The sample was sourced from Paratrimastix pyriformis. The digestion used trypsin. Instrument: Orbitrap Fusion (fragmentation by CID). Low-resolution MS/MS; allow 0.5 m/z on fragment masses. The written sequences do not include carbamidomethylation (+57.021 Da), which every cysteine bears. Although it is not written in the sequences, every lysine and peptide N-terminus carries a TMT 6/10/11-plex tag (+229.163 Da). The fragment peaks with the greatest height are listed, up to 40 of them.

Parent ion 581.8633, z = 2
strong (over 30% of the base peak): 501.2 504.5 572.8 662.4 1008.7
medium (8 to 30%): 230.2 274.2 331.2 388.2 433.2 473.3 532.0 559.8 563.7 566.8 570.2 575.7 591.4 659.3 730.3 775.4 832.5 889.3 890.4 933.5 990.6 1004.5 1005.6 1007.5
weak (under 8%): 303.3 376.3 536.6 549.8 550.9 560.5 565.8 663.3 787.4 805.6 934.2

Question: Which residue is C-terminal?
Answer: K, lysine.

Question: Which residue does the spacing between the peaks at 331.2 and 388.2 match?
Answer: Gap 57.0: glycine (G), residue mass 57.0.

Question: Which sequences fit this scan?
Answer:
1. TGIASAGK (secure, 99%)

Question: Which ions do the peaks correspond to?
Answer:
572.8 prec-H2O^2
662.4 y5
501.2 b3
504.5 y3
591.4 y4
832.5 y7
433.2 y2
388.2 b2
473.3 a3
659.3 b5
730.3 b6
331.2 b1
775.4 y6
376.3 y1
303.3 a1
787.4 b7
663.3 y5 isotope

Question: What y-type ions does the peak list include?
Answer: y1, y2, y3, y4, y5, y6 and y7.